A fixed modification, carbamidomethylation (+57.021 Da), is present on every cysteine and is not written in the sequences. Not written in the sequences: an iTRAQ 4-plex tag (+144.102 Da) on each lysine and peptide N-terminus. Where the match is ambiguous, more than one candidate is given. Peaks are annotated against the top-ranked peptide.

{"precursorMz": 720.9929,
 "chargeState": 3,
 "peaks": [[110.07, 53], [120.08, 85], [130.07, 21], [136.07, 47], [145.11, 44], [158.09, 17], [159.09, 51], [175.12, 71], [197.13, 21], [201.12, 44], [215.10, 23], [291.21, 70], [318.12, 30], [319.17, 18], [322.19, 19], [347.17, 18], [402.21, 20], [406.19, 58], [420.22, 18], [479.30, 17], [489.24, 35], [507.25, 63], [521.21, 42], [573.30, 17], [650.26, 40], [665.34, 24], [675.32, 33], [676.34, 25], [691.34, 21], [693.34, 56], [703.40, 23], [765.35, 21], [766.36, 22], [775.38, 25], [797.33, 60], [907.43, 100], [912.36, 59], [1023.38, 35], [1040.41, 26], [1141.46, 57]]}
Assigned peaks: y1+ +R 175.12; y3+ +AC 406.19; y4+ +D 521.21; y5+ +E 650.26; y6+ +F 797.33; y7+ +D 912.36; y8+ +Q 1040.41; y9+ +T 1141.46; b2+ +SS 319.17; b3+ +T 420.22; b4+ +S 507.25; b5+ +W 693.34; b7+ +VD 907.43; y1-NH3+ 158.09; y2-NH3+ 318.12; y8-NH3+ 1023.38; b3-H2O+ 402.21; b4-H2O+ 489.24; b5-H2O+ 675.32; a5+ 665.34; int(VD) 215.10; imm. F 120.08; imm. W 159.09; whole tag 145.11
Assignment: SSTSWVDITQDFEDACR
ID confidence: 99%
Alternatives: none
Modifications: only the fixed ones | Molecular formula: C88[13C]3H137N24[15N]O34S | Monoisotopic mass: 2159.9551 Da | Precursor error: +0.8 ppm | Backbone bonds with an ion: 13 of 16 | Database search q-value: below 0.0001 | Observed mass: 2159.957 Da

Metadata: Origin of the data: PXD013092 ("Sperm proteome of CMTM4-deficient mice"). The sample was obtained from Mus musculus. The sample: material: sperm; itraq mix: Cmtm4 knockout and wild type. Proteins were subjected to digestion with trypsin. The measurements were made on Q Exactive.